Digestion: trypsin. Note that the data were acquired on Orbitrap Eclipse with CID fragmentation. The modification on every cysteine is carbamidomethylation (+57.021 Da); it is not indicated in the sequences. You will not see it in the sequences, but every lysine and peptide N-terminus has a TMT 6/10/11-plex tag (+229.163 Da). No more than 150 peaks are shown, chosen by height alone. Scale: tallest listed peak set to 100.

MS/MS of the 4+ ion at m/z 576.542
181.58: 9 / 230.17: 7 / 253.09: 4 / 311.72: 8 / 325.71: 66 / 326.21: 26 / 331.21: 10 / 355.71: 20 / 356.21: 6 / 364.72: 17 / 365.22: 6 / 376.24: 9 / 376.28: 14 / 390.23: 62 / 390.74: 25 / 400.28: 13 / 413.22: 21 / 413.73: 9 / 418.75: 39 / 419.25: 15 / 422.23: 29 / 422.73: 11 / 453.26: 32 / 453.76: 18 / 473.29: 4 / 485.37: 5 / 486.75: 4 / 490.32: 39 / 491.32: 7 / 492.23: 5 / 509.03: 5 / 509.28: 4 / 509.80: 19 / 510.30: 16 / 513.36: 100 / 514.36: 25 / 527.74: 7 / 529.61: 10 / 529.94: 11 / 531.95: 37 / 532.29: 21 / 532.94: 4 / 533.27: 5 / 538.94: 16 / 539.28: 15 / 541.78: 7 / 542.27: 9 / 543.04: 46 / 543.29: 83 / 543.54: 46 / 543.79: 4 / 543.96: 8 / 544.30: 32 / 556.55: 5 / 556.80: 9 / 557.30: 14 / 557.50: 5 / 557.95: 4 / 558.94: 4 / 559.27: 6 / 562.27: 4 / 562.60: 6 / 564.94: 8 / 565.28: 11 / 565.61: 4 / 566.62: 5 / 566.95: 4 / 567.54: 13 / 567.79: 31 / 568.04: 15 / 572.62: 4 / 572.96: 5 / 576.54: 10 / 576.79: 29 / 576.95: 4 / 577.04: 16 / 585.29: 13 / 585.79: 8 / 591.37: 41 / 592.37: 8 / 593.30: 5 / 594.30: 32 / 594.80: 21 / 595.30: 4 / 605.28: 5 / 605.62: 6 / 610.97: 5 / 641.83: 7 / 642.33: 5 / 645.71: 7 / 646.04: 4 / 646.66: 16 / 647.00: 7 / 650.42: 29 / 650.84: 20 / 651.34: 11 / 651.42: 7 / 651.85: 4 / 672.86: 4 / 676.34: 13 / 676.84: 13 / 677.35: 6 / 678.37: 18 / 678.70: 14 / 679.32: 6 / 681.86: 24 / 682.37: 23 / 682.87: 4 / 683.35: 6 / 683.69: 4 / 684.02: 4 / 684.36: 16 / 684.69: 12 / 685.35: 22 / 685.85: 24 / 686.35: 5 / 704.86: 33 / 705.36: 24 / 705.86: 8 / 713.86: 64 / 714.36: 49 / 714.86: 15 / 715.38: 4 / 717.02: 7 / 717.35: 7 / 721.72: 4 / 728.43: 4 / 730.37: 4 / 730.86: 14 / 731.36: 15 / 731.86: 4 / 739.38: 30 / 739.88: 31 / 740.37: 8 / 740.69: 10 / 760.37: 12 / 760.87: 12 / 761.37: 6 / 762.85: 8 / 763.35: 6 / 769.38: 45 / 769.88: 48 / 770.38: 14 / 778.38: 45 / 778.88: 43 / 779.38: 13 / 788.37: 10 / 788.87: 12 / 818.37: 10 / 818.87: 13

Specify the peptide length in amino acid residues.
Number of residues: 16.

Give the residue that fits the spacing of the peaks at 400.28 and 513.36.
That is a gap of 113.08, so it matches leucine or isoleucine (L/I) (residue mass 113.08).

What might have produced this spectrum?
GLLHEGS[Phospho]LSQEDHTNK
Estimated confidence: 0.98

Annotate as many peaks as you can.
y1	376.28
y2	490.32
y3	591.37
y4	728.43
y4++	364.72
y5++	422.23
y6++	486.75
y8++	594.30
y9++	650.84
y11++	762.85
b2	400.28
b3	513.36
b4	650.42
b4++	325.71
b5++	390.23
b6++	418.75
b11++	730.86
b12++	788.37
b14+++	605.28
y2-NH3	473.29
y4-H2O++	355.71
y5-H2O++	413.22
y7-H2O++	541.78
y7-NH3++	542.27
y8-H2O++	585.29
y9-H2O++	641.83
y10-H3PO4++	685.35
y11-H3PO4++	713.86
y12-H3PO4++	778.38
y12-H2O++	818.37
b7-H3PO4++	453.26
b8-H3PO4++	509.80
b9-H2O++	593.30
b11-H3PO4++	681.86
b12-H3PO4++	739.38
a3	485.37
precursor++++	576.54
int(DH)	253.09
cleaved tag	230.17
b4++ isotope	326.21
y4-H2O++ isotope	356.21
y4++ isotope	365.22
b5++ isotope	390.74
y5-H2O++ isotope	413.73
b6++ isotope	419.25
y5++ isotope	422.73
b7-H3PO4++ isotope	453.76
y2 isotope	491.32
b8-H3PO4++ isotope	510.30
b3 isotope	514.36
y8-H2O++ isotope	585.79
y3 isotope	592.37
y8++ isotope	594.80
y8++ 2nd isotope	595.30
b14+++ isotope	605.62
y9-H2O++ isotope	642.33
y9++ isotope	651.34
b4 isotope	651.42
b11-H3PO4++ isotope	682.37
b11-H3PO4++ 2nd isotope	682.87
y10-H3PO4++ isotope	685.85
y10-H3PO4++ 2nd isotope	686.35
y11-H3PO4++ isotope	714.36
y11-H3PO4++ 2nd isotope	714.86
b11++ isotope	731.36
b11++ 2nd isotope	731.86
b12-H3PO4++ isotope	739.88
y11++ isotope	763.35
y12-H3PO4++ isotope	778.88
y12-H3PO4++ 2nd isotope	779.38
b12++ isotope	788.87
y12-H2O++ isotope	818.87

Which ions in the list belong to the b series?
b2, b3, b4, b5, b6, b11, b12 and b14.

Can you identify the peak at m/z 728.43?
m/z 728.43 is due to y4, that is, the last 4 residues (HTNK), charge 1+.